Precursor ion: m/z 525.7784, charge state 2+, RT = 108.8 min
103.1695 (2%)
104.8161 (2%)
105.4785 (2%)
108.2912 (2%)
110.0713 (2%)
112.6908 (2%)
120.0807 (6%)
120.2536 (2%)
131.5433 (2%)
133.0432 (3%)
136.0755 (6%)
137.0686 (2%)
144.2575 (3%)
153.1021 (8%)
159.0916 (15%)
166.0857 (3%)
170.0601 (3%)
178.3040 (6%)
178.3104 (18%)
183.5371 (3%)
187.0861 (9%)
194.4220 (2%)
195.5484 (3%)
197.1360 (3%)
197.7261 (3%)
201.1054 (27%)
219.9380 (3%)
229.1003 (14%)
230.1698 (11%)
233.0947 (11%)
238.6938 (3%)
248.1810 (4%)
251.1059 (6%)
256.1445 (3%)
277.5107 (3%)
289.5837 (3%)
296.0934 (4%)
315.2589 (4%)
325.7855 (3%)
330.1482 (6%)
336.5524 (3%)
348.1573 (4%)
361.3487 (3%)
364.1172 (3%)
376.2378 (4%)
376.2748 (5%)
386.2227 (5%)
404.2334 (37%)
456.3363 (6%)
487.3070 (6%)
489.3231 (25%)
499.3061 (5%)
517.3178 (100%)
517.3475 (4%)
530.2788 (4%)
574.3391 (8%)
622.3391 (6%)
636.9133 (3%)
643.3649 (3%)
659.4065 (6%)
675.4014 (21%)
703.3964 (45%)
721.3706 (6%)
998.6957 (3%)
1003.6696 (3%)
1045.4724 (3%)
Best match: (tmt)-SSLWPMT, probability 85%
PTMs: a TMT 6/10/11-plex tag on the N-terminus; Formula: C45[13C]4H76N9[15N]O13S; Mass error: +0.4 ppm; Intensity explained: 63%; Backbone bonds with an ion: 4 of 6; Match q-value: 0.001; Protein match: NADH dehydrogenase [ubiquinone] iron-sulfur protein 7, mitochondrial (Ndufs7, Q9DC70); Residues: 88-94; Measured neutral mass: 1049.542 Da; Peptide ends: one end was not made by the enzyme; Stretches of unproven order: S1-S2, M6-T7
Identified fragments: b3 517.3178 | b4 703.3964 | b2 404.2334 | int. PM-CO 201.1054 | a3 489.3231 | a4 675.4014 | Imm-W 159.0916 | int. PM 229.1003 | tag ion 230.1698 | y2-H2O 233.0947 | y2 251.1059 | y3-H2O 330.1482 | b3-H2O 499.3061 | b2-H2O 386.2227 | a2 376.2378 | y3 348.1573

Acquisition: organism=Mus musculus. Recorded for this sample: material: jejunal tissue. For digestion, trypsin was used. The fragmentation method was HCD, and the measurements were made on Orbitrap Fusion Lumos.